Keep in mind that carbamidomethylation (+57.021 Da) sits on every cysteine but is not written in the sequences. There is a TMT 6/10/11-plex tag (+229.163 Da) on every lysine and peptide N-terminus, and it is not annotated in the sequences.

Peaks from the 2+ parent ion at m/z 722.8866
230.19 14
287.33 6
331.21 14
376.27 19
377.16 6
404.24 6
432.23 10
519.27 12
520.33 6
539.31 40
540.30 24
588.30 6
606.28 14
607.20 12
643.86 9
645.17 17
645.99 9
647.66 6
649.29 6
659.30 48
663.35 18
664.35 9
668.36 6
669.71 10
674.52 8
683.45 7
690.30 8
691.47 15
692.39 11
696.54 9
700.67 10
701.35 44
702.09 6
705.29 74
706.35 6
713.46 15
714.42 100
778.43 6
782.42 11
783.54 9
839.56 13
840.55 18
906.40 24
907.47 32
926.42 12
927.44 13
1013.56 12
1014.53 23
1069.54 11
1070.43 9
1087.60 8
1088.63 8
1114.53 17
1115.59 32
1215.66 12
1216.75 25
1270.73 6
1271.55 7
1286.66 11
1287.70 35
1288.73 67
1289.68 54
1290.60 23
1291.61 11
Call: TTSSGGGEYK (prob. 99%)
Elemental formula: C56[13C]8H103N13[15N]2O22 | Calculated monoisotopic mass: 1443.7611 Da | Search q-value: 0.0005 | From protein: Acyl-CoA synthetase short-chain family member 3, mitochondrial (Acss3, A0A0G2K047) | Precursor neutral mass: 1443.759 Da | Stretches of unproven order: none
Labelled peaks: 376.27 [y1] | 539.31 [y2] | 668.36 [y3] | 782.42 [y5] | 839.56 [y6] | 926.42 [y7] | 1013.56 [y8] | 1114.53 [y9] | 331.21 [b1] | 432.23 [b2] | 519.27 [b3] | 606.28 [b4] | 663.35 [b5] | 906.40 [b8] | 1069.54 [b9] | 588.30 [b4-H2O] | 404.24 [a2] | 377.16 [y1 isotope] | 664.35 [b5 isotope] | 1070.43 [b9 isotope]

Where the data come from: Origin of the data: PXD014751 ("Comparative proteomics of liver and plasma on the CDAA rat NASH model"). Organism(s): Rattus norvegicus. Recorded for this sample: strain: Han Wistar (RjHan:WI); time: 12 weeks on diet; diet: CDAA and CSAA animals mixed in one TMT plex. Peptides were generated by digestion with trypsin. Spectra were recorded on Orbitrap Fusion Lumos using CID fragmentation. Fragment tolerance: 0.5 m/z.